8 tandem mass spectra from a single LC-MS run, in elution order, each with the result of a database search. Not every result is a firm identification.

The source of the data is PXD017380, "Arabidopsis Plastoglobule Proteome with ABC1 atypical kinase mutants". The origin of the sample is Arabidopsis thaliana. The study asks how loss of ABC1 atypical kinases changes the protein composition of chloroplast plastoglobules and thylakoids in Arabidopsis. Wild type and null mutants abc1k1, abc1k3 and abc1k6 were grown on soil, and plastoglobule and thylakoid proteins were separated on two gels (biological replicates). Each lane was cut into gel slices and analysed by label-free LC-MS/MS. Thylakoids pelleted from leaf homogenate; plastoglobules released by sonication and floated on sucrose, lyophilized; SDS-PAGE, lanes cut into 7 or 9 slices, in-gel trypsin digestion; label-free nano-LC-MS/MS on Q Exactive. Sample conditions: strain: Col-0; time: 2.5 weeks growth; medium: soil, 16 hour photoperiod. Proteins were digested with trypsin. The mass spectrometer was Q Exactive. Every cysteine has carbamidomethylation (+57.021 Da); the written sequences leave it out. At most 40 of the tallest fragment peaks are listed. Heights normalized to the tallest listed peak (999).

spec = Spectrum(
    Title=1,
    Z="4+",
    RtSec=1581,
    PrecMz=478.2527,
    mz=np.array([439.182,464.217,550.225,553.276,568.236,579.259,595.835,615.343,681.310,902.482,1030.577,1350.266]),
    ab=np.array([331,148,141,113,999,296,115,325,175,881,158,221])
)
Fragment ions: 568.236 is b5; 902.482 is y8; 615.343 is y11^2+; 579.259 is y5; 681.310 is b6; 1030.577 is y9; 550.225 is b5-H2O; 553.276 is b10^2+
Call: HSVDEIAQKPIIDTSEK, 0.90
Calculated mass: 1908.9793 Da | Bonds covered: 6 of 16

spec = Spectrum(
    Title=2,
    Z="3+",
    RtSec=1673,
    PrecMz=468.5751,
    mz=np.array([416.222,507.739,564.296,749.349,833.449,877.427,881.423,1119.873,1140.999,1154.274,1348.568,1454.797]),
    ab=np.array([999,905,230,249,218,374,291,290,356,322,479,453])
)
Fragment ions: 416.222 is y4; 507.739 is y9^2+; 877.427 is y8; 749.349 is y7
Call: IYLHQEGFPGSR, 0.90
Calculated mass: 1402.6993 Da | Bonds covered: 4 of 11

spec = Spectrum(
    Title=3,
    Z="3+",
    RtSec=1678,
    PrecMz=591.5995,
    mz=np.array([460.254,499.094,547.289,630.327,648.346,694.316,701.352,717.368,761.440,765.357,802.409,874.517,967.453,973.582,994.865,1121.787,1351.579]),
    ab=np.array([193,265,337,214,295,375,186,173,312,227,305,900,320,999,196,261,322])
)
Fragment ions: 694.316 is y6; 547.289 is y5; 967.453 is y9; 802.409 is y8-CH4SO; 765.357 is y7; 460.254 is y4
Call: NSTDASVMTTAM[Oxidation]SGVER, 0.90
Calculated mass: 1771.7717 Da | Bonds covered: 5 of 16

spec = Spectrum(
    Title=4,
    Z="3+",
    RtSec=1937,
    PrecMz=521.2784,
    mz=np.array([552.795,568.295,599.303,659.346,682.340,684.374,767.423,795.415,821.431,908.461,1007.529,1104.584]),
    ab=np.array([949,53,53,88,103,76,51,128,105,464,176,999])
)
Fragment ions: 1104.584 is y9; 552.795 is y9^2+; 908.461 is y7; 1007.529 is y8; 821.431 is y6; 659.346 is y12^2+; 684.374 is y5
Call: IMGGVPVSHFNIYK, 0.90
Calculated mass: 1560.8123 Da | Bonds covered: 6 of 13

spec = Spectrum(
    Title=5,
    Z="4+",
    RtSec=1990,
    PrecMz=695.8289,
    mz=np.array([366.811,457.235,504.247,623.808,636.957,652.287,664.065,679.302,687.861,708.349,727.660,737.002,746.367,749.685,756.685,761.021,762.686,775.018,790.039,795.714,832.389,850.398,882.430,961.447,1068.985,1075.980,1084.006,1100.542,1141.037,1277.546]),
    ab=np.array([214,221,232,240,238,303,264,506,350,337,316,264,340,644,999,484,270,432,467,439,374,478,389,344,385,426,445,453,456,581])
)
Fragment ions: no assignments
Call: no peptide assigned

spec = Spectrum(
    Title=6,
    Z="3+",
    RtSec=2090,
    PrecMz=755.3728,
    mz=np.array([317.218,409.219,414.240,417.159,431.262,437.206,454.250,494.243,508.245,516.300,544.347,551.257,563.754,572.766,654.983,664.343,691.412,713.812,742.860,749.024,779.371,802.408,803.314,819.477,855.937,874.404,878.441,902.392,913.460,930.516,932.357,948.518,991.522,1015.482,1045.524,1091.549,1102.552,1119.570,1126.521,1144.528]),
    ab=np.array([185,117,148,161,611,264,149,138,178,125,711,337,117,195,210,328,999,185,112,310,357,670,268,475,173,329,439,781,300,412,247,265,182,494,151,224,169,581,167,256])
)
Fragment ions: no assignments
Call: unknown

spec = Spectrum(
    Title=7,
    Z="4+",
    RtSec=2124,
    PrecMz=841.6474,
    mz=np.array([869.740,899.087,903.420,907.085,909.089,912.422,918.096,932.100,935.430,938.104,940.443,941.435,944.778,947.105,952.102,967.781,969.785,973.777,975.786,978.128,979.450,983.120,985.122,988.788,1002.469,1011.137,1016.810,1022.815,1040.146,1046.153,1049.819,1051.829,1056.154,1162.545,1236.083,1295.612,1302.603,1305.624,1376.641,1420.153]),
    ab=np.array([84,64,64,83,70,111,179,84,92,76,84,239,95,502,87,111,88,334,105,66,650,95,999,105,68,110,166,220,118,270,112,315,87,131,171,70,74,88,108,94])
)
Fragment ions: no assignments
Call: no confident match

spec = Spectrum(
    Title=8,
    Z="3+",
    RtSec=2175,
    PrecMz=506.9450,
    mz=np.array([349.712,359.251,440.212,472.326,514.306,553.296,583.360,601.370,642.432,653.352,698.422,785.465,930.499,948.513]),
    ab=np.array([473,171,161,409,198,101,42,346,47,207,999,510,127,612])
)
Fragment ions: 698.422 is y6; 948.513 is y8; 785.465 is y7; 349.712 is y6^2+; 472.326 is y4; 601.370 is y5; 440.212 is b5-H2O; 930.499 is y8-H2O; 553.296 is b6-H2O; 583.360 is y5-H2O
Call: AIDASIYSPELIAR, 0.90
Calculated mass: 1517.8090 Da | Bonds covered: 5 of 13